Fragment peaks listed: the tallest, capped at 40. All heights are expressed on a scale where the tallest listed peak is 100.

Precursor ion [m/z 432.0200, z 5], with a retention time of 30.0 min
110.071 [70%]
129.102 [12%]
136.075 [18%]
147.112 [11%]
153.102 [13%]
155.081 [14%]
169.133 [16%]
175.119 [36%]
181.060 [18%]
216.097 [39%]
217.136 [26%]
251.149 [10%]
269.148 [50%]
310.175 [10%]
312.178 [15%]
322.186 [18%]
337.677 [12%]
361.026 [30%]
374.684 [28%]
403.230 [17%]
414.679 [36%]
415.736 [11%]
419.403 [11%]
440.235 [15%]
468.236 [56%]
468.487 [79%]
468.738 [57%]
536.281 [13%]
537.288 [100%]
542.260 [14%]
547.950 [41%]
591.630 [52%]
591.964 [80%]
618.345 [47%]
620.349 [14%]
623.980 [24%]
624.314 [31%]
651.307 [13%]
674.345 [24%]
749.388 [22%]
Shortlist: {"SQAPMFRPDTTHLHPQHR": "90%"}
Bonds covered: 9 of 17 | Taxon: Homo sapiens | Precursor neutral mass: 2155.064 Da
Matched peaks:
110.071 [70%] (immonium H)
129.102 [12%] (?)
136.075 [18%] (?)
147.112 [11%] (?)
153.102 [13%] (?)
155.081 [14%] (?)
169.133 [16%] (?)
175.119 [36%] (y1+)
181.060 [18%] (?)
216.097 [39%] (b2+)
217.136 [26%] (?)
251.149 [10%] (?)
269.148 [50%] (y4++)
310.175 [10%] (?)
312.178 [15%] (y2+)
322.186 [18%] (?)
337.677 [12%] (y5++)
361.026 [30%] (?)
374.684 [28%] (?)
403.230 [17%] (?)
414.679 [36%] (?)
415.736 [11%] (?)
419.403 [11%] (?)
440.235 [15%] (y3+)
468.236 [56%] (?)
468.487 [79%] (?)
468.738 [57%] (?)
536.281 [13%] (?)
537.288 [100%] (y4+)
542.260 [14%] (?)
547.950 [41%] (y13+++)
591.630 [52%] (y14+++)
591.964 [80%] (y14+++ iso1)
618.345 [47%] (?)
620.349 [14%] (?)
623.980 [24%] (y15+++)
624.314 [31%] (y15+++ iso1)
651.307 [13%] (?)
674.345 [24%] (y5+)
749.388 [22%] (?)

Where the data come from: The material is from Homo sapiens. Proteolysis was carried out with trypsin. The spectra were recorded with HCD fragmentation.